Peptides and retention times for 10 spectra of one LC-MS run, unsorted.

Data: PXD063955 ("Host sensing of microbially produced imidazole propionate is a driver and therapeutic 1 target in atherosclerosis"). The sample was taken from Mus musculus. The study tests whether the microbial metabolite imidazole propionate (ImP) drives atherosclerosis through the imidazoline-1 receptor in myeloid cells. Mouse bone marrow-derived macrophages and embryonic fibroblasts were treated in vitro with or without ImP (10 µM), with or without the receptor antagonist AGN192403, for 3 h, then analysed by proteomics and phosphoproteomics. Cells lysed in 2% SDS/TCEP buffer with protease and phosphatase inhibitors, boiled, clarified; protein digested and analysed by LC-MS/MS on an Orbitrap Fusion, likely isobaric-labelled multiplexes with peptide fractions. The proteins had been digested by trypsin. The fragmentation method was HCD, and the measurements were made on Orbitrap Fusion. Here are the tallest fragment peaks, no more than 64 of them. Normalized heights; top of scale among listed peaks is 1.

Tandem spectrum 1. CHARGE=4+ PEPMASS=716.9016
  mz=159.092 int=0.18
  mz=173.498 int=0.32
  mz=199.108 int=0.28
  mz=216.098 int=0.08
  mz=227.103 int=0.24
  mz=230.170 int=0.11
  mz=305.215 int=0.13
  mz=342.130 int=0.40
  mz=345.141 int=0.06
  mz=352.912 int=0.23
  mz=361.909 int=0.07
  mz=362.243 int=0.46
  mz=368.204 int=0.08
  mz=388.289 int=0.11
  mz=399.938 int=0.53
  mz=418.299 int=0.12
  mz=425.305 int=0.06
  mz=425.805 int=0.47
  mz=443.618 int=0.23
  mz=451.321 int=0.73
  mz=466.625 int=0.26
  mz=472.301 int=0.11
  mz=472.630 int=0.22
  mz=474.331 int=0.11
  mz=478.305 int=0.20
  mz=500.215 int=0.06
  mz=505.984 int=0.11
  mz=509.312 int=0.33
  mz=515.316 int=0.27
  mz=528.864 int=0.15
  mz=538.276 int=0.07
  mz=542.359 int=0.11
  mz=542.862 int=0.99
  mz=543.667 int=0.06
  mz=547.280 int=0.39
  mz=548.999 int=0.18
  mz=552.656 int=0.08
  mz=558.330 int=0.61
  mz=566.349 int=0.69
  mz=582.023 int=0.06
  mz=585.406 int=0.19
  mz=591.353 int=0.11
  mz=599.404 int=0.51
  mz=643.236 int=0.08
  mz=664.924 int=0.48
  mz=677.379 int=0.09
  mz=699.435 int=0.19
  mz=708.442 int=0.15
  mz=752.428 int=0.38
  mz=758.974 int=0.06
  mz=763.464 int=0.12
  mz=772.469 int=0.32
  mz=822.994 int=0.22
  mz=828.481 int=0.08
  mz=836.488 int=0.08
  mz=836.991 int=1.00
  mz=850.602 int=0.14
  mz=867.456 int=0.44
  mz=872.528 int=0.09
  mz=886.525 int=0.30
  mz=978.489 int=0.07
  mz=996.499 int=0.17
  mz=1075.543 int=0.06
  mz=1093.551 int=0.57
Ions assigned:
451.321  y1 +K[TMTpro]
566.349  y2 +D
752.428  y3 +W
867.456  y4 +D
996.499  y5 +E
1093.551  y6 +P
547.280  y6 2+
418.299  b1 +[TMTpro]-I
850.602  b2 +K[TMTpro]
425.805  b2 2+
474.331  b3 2+ +P
542.862  b4 2+ +H
362.243  b4 3+
599.404  b5 2+ +L
399.938  b5 3+
664.924  b6 2+ +M
443.618  b6 3+
708.442  b7 2+ +S
472.630  b7 3+
772.469  b8 2+ +Q
515.316  b8 3+
836.991  b9 2+ +E
558.330  b9 3+
886.525  b10 2+ +V
591.353  b10 3+
368.204  y3-NH3 2+
978.489  y5-H2O
1075.543  y6-H2O
538.276  y6-H2O 2+
699.435  b7-H2O 2+
763.464  b8-H2O 2+
828.481  b9-NH3 2+
199.108  internal PE-CO
216.098  internal SQ
227.103  internal PE
342.130  internal PED
345.141  internal SQE
643.236  internal PEDWD
159.092  immonium W
305.215  intact tag
Top candidate: [TMTpro]-IK[TMTpro]PHLMSQEVPEDWDK[TMTpro] - 99%
tR = 136.2 min

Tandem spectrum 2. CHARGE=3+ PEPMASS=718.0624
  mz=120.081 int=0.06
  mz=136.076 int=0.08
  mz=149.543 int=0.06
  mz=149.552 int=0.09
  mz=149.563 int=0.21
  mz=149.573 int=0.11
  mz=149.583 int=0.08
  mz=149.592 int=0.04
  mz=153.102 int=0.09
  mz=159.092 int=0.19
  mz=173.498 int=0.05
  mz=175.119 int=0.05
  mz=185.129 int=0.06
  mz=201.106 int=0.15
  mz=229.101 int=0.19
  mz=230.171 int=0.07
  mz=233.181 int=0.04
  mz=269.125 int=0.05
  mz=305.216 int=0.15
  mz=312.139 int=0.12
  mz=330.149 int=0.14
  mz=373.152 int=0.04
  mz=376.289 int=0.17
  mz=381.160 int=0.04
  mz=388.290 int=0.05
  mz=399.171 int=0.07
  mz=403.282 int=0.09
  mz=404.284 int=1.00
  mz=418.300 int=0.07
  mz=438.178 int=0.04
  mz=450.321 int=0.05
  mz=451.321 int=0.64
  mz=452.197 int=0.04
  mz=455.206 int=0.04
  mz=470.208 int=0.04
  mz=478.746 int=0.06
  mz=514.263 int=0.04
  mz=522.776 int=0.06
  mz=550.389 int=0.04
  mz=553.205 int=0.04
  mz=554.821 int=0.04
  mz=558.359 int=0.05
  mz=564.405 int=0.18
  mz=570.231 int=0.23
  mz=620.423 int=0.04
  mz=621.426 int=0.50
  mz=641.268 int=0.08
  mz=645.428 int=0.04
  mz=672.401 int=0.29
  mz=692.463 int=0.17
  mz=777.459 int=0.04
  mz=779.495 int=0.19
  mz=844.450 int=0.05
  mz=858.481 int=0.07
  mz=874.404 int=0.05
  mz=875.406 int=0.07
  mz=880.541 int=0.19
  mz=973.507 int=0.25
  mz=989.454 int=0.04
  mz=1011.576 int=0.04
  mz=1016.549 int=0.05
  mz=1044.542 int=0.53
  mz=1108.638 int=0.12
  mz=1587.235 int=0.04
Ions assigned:
451.321  y1 +K[TMTpro]
564.405  y2 +L
621.426  y3 +G
692.463  y4 +A
779.495  y5 +S
880.541  y6 +T
1011.576  y7 +M
1108.638  y8 +P
554.821  y8 2+
404.284  b1 +[TMTpro]-V
558.359  b3 +PG
672.401  b4 +N
858.481  b5 +W
973.507  b6 +D
1044.542  b7 +A
376.289  a1
1016.549  a7
201.106  internal PM-CO
229.101  internal PM
269.125  internal PGN
312.139  internal PMT-H2O
330.149  internal PMT
373.152  internal WDA
455.206  internal PGNW
470.208  internal WDAP
570.231  internal PGNWD
641.268  internal PGNWDA
159.092  immonium W
305.216  intact tag
Top candidate: [TMTpro]-VPGNWDAPMTSAGLK[TMTpro] - 99%
tR = 199.9 min

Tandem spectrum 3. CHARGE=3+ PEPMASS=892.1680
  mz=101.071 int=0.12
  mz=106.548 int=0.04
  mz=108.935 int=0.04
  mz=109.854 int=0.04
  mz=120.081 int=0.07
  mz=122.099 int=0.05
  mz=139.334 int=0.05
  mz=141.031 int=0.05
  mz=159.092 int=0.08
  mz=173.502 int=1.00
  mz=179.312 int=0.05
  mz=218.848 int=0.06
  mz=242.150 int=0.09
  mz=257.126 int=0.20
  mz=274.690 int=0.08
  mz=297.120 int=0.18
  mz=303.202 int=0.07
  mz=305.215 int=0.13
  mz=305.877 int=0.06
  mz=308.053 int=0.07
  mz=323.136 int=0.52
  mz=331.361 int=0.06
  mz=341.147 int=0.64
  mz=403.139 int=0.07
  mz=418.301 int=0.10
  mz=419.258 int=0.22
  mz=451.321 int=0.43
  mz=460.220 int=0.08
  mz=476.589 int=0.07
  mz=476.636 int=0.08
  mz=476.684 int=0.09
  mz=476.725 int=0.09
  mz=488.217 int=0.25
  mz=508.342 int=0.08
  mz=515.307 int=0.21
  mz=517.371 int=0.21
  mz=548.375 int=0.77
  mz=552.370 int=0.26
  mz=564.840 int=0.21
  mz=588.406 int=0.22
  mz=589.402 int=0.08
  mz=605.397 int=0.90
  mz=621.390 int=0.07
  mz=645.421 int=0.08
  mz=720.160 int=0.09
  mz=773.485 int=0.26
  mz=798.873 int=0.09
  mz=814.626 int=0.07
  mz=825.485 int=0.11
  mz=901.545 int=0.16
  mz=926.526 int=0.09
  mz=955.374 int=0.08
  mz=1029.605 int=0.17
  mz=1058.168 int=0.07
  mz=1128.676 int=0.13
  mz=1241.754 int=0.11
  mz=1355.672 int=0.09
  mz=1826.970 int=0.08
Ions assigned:
451.321  y1 +K[TMTpro]
548.375  y2 +P
274.690  y2 2+
418.301  b1 +[TMTpro]-L
517.371  b2 +V
588.406  b3 +A
645.421  b4 +G
773.485  b5 +Q
901.545  b6 +Q
1029.605  b7 +Q
1128.676  b8 +V
1241.754  b9 +L
257.126  internal AGQ
101.071  immonium Q
305.215  intact tag
Top candidate: [TMTpro]-LVAGQQQVLQQLEEEEPK[TMTpro] - 99%
tR = 233.9 min

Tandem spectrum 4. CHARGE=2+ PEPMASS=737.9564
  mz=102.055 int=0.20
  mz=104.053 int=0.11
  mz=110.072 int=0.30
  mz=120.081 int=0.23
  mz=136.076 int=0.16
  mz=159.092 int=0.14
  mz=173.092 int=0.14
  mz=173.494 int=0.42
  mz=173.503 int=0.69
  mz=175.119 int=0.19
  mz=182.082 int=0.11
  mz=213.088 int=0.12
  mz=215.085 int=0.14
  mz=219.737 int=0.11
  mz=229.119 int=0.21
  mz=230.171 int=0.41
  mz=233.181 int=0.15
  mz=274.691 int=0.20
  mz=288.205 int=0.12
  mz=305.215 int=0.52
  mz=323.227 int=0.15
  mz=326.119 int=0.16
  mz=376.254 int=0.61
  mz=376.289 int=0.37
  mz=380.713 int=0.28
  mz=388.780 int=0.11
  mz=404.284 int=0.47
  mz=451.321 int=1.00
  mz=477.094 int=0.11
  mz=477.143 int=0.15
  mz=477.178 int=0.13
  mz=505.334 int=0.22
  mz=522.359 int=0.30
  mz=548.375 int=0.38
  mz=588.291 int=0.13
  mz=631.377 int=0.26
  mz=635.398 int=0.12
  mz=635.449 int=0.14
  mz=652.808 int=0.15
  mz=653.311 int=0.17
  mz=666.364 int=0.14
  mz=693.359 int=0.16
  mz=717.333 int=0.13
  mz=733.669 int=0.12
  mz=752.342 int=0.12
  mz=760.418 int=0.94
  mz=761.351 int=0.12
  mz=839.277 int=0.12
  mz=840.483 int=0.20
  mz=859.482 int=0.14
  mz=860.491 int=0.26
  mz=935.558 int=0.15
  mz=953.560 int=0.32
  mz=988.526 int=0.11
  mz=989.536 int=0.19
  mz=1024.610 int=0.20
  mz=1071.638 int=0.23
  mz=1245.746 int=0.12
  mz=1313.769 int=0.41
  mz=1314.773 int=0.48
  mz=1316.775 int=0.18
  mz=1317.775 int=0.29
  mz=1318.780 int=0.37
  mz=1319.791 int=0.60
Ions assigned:
451.321  y1 +K[TMTpro]
522.359  y2 +A
635.449  y3 +L
1071.638  y7
404.284  b1 +[TMTpro]-V
505.334  b2 +T
840.483  b5 +SFT
953.560  b6 +L
1024.610  b7 +A
935.558  b6-H2O
376.289  a1
120.081  immonium F
305.215  intact tag
Top candidate: [TMTpro]-VTSFTLAK[TMTpro] - 90%
tR = 148.1 min

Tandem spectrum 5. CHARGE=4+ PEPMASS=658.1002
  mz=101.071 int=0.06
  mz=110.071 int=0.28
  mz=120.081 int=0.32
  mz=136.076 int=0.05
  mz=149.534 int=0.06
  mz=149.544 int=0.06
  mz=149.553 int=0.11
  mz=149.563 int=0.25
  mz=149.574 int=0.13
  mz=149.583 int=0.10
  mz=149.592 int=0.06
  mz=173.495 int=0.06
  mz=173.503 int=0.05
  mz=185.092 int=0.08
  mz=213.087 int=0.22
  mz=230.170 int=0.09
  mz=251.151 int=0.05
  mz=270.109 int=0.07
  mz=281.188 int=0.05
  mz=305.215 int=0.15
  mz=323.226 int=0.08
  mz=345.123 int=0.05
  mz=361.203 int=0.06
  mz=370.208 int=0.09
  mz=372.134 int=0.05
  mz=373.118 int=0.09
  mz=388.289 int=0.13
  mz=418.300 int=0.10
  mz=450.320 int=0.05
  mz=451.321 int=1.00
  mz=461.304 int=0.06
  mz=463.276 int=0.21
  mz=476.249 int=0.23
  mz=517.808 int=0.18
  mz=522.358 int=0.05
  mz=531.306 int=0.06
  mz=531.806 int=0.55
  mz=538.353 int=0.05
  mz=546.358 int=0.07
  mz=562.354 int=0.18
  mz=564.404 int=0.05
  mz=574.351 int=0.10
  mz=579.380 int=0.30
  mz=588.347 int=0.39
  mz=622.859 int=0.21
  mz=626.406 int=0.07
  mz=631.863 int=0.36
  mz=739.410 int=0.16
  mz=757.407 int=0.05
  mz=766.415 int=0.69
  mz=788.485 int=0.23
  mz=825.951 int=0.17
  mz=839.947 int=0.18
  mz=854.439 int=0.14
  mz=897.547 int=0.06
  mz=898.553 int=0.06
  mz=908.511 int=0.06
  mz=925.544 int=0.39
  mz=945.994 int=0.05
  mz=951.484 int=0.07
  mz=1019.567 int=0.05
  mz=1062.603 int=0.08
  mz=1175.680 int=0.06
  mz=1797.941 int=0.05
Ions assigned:
451.321  y1 +K[TMTpro]
579.380  y2 +Q
739.410  y3 +C[Carbamidomethyl]
370.208  y3 2+
854.439  y4 +D
951.484  y5 +P
476.249  y5 2+
418.300  b1 +[TMTpro]-I
546.358  b2 +Q
788.485  b4 +LE
925.544  b5 +H
463.276  b5 2+
1062.603  b6 +H
531.806  b6 2+
1175.680  b7 +I
588.347  b7 2+
631.863  b8 2+ +S
766.415  b11 2+ +PGD
839.947  b12 2+ +F
945.994  b14 2+ +PD
562.354  y2-NH3
908.511  b5-NH3
622.859  b8-H2O 2+
757.407  b11-H2O 2+
897.547  a5
185.092  internal SP
213.087  internal PD
251.151  internal HI
270.109  internal PGD
373.118  internal PDC[Carbamidomethyl]
101.071  immonium Q
110.071  immonium H
120.081  immonium F
305.215  intact tag
898.553  a5 isotope
Top candidate: [TMTpro]-IQLEHHISPGDFPDC[Carbamidomethyl]QK[TMTpro] - 99%
tR = 107.4 min

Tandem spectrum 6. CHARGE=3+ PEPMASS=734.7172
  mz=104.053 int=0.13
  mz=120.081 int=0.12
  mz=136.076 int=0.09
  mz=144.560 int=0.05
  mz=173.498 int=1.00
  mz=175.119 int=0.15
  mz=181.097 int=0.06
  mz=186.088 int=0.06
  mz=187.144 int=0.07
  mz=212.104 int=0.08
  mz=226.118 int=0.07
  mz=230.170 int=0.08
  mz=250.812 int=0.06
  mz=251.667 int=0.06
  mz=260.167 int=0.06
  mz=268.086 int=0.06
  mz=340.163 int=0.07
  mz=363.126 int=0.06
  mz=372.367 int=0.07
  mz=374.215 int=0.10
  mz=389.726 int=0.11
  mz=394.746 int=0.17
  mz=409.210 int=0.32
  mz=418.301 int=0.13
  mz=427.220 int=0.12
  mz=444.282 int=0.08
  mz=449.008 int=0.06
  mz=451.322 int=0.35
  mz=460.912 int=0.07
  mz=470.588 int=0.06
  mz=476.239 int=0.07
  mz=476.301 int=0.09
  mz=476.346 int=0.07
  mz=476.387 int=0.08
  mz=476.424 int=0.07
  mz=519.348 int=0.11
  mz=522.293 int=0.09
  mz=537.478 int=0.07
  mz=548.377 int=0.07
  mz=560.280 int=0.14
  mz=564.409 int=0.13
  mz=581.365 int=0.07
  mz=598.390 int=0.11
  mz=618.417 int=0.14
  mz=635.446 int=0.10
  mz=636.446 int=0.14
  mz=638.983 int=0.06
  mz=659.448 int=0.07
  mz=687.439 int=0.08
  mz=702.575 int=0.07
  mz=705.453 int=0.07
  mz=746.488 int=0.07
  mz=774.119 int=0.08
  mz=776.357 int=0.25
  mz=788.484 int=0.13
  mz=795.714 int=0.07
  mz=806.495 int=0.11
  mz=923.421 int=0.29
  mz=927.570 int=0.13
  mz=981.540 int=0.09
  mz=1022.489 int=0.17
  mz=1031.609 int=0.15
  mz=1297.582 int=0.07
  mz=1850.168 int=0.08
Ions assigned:
175.119  y1 +R
374.215  y3 +AQ
560.280  y5 +GE
776.357  y7 +SE
923.421  y8 +F
1022.489  y9 +V
1297.582  y12 +GSM
519.348  b2 +[TMTpro]-TL
618.417  b3 +V
705.453  b4 +S
806.495  b5 +T
687.439  b4-H2O
788.484  b5-H2O
1031.609  b8-H2O
104.053  immonium M
120.081  immonium F
Top candidate: [TMTpro]-TLVSTVGSMVFSEGEAQR - 98%
tR = 255.4 min

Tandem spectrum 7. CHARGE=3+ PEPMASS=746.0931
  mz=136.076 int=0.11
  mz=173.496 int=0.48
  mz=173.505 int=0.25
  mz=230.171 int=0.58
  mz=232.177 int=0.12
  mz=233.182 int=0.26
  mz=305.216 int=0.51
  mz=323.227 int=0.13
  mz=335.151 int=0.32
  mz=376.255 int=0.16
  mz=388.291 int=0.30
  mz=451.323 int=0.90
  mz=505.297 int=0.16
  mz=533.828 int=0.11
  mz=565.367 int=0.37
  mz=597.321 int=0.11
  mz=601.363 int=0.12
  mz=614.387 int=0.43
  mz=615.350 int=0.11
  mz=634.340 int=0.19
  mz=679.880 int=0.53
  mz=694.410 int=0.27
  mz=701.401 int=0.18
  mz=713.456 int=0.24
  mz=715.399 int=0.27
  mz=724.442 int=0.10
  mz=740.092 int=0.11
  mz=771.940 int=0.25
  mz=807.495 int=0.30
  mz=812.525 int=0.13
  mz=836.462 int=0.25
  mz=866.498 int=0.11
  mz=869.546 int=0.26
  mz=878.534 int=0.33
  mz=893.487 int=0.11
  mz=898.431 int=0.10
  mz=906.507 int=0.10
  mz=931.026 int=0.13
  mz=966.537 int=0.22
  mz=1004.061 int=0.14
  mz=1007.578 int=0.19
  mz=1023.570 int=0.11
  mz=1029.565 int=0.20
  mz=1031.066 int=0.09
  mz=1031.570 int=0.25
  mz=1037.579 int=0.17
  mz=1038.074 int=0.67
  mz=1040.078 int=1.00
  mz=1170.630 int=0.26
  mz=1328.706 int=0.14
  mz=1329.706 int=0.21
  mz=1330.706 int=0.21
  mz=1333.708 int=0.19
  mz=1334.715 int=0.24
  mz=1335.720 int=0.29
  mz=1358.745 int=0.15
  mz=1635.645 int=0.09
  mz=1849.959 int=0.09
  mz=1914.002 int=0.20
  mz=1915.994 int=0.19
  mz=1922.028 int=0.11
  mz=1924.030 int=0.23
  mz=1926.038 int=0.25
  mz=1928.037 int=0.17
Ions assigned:
451.323  y1 +K[TMTpro]
565.367  y2 +N
694.410  y3 +E
807.495  y4 +L
878.534  y5 +A
1007.578  y6 +E
1170.630  y7 +Y
866.498  y9 2+ +EK[TMTpro]
931.026  y10 2+ +E
376.255  b1 +[TMTpro]-A
505.297  b2 +E
634.340  b3 +E
533.828  b4 2+ +K[TMTpro]
1358.745  b6 +YE
679.880  b6 2+
715.399  b7 2+ +A
771.940  b8 2+ +L
836.462  b9 2+ +E
893.487  b10 2+ +N
740.092  parent-H2O 3+
136.076  immonium Y
305.216  intact tag
Top candidate: [TMTpro]-AEEK[TMTpro]YEALENK[TMTpro] - 99%
tR = 94.4 min

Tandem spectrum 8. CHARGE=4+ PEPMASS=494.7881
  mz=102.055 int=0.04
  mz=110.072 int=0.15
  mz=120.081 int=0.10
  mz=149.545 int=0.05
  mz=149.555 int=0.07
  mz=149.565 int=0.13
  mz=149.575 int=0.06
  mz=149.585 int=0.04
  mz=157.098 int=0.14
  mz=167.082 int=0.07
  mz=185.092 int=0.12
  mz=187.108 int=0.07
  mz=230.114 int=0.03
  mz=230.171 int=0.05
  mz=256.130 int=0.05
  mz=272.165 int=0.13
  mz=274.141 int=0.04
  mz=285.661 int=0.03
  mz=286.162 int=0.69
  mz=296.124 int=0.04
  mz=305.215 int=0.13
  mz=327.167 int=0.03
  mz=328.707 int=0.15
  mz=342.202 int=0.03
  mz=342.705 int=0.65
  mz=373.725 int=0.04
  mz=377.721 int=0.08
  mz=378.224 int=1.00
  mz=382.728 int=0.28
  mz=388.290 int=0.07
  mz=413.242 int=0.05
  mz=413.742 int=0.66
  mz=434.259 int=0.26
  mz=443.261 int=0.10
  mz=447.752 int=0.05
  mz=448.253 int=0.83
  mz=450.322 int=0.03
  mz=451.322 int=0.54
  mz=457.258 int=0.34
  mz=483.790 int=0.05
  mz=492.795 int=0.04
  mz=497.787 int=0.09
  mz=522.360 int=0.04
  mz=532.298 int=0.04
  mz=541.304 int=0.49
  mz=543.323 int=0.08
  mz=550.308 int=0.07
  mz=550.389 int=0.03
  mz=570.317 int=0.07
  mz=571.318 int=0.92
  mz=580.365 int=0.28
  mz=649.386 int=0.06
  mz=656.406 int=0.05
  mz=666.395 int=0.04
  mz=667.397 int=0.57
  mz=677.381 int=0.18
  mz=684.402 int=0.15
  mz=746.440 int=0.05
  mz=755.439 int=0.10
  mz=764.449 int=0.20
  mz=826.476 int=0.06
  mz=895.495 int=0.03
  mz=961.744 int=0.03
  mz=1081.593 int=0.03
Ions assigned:
451.322  y1 +K[TMTpro]
580.365  y2 +E
667.397  y3 +S
764.449  y4 +P
382.728  y4 2+
434.259  b1 +[TMTpro]-E
571.318  b2 +H
286.162  b2 2+
684.402  b3 +I
342.705  b3 2+
755.439  b4 +A
378.224  b4 2+
826.476  b5 +A
413.742  b5 2+
457.258  b6 2+ +S
550.308  b8 2+ +VS
649.386  y3-H2O
746.440  y4-H2O
373.725  y4-H2O 2+
666.395  b3-H2O
895.495  b6-H2O
448.253  b6-H2O 2+
497.787  b7-H2O 2+
1081.593  b8-H2O
541.304  b8-H2O 2+
543.323  a2
656.406  a3
157.098  internal PS-CO
167.082  internal PS-H2O
185.092  internal PS
187.108  internal SV
230.114  internal AAS
256.130  internal SVS-H2O
274.141  internal SVS
102.055  immonium E
110.072  immonium H
305.215  intact tag
Top candidate: [TMTpro]-EHIAASVSIPSEK[TMTpro] - 99%
tR = 89.3 min

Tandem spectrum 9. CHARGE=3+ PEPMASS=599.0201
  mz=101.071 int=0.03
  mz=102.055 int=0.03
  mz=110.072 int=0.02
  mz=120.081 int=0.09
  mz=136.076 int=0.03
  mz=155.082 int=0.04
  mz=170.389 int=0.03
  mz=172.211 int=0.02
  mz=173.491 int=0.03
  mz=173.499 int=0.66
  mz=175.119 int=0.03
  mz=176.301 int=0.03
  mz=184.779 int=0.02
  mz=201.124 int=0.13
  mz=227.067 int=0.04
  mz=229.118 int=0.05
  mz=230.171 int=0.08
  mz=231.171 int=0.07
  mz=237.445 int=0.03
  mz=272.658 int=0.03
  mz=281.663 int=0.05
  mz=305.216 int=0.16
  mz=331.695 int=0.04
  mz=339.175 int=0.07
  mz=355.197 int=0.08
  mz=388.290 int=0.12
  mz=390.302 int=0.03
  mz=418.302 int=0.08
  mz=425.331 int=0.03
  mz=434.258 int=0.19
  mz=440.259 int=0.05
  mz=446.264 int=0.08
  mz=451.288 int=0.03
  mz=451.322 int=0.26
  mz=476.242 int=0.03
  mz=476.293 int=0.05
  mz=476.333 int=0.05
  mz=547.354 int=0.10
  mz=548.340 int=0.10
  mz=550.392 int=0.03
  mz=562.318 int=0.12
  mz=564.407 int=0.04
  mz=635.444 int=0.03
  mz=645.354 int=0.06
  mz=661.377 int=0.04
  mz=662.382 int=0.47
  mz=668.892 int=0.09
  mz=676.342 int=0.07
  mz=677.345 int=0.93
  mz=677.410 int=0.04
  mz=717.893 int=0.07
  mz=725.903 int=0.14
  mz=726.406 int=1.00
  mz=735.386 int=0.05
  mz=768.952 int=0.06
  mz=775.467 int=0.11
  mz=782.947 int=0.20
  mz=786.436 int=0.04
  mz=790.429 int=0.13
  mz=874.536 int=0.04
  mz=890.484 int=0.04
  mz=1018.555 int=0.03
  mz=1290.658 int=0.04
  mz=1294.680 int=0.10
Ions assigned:
231.171  y2 +VI
434.258  b1 +[TMTpro]-E
562.318  b2 +Q
677.345  b3 +D
790.429  b4 +I
668.892  b6 2+ +NK[TMTpro]
726.406  b7 2+ +D
782.947  b8 2+ +L
717.893  b7-NH3 2+
662.382  internal NK[TMTpro]D
775.467  internal DINK[TMTpro]
101.071  immonium Q
102.055  immonium E
305.216  intact tag
Top candidate: [TMTpro]-EQDINK[TMTpro]DLVI - 99%
tR = 164.9 min

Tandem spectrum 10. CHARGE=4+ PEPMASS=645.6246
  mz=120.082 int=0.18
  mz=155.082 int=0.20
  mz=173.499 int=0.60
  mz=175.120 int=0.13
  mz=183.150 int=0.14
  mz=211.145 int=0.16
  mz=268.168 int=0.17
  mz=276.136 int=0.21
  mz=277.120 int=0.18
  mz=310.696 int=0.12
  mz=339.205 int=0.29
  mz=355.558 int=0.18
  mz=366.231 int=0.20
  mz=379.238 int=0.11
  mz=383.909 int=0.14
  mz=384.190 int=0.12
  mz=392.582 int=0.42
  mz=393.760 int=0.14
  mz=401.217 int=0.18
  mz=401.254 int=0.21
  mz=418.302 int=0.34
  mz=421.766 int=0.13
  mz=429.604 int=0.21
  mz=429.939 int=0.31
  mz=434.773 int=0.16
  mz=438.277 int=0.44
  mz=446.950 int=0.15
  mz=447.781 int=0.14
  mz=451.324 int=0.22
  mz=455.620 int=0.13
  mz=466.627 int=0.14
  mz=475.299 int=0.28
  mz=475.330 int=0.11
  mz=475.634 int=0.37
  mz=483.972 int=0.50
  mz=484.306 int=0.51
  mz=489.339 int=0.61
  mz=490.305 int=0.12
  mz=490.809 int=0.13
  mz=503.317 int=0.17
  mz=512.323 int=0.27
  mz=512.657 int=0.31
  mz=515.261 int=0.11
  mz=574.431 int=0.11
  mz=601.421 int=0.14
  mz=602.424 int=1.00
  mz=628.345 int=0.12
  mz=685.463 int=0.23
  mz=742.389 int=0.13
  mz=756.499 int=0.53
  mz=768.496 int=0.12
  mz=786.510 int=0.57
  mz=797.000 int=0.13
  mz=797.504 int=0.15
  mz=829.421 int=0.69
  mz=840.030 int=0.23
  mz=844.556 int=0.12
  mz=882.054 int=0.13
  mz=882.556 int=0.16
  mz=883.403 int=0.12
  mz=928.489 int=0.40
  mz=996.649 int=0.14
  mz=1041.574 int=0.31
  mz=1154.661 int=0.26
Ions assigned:
175.120  y1 +R
401.217  y3 +PE
515.261  y4 +N
628.345  y5 +L
742.389  y6 +N
829.421  y7 +S
928.489  y8 +V
1041.574  y9 +L
1154.661  y10 +L
418.302  b1 +[TMTpro]-I
489.339  b2 +A
602.424  b3 +I
756.499  b5 +PG
384.190  y3-NH3
574.431  a3
268.168  internal IPG
339.205  internal AIPG
Top candidate: [TMTpro]-IAIPGLAGAGNSVLLVSNLNPER - 99%
tR = 306.9 min